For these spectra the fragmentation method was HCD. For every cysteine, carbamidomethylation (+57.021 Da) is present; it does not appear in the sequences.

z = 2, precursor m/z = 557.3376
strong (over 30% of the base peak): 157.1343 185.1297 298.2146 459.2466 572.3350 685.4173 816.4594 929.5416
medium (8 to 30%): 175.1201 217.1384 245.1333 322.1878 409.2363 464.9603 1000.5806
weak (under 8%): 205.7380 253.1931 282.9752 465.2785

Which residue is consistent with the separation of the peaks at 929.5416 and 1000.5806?
For a gap of 71.0390, the match is alanine (A), with residue mass 71.0371.

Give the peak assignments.
ion	m/z
y1 +R	175.1201
y2 +F	322.1878
y3 +H	459.2466
y4 +L	572.3350
y5 +L	685.4173
y6 +M	816.4594
y7 +L	929.5416
y7 2+	465.2785
y8 +A	1000.5806
b2 +LA	185.1297
b3 +L	298.2146
a2	157.1343
internal LM-CO	217.1384
internal LM	245.1333

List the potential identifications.
#1 LALMLLHFR [firm]

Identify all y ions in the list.
y1, y2, y3, y4, y5, y6, y7 and y8.

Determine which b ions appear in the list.
b2 and b3.

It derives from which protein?
Cytochrome P450 4F12 (CYP4F12, Q9HCS2), residues 482 to 490.

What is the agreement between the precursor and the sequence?
Calc. m/z 557.3337, error +7.0 ppm.